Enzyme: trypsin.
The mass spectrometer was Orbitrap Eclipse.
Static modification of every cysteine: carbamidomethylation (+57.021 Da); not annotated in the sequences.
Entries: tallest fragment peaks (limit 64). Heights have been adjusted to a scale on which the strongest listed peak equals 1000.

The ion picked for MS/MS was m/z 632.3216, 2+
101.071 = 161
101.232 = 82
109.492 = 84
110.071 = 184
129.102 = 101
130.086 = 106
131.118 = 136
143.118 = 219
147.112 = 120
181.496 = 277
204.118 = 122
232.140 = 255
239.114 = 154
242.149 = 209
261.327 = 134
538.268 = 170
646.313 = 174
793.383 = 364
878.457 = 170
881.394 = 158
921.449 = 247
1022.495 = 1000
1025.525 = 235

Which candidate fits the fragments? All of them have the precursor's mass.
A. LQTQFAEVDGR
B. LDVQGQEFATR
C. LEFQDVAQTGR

Select A (LQTQFAEVDGR). Number of matched b and y ions: 6 for A, 0 for B and 1 for C.

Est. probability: 99%
Peak identities: 101.071 is imm. Q, 232.140 is y2, 242.149 is b2, 646.313 is y6, 793.383 is y7, 921.449 is y8, 1022.495 is y9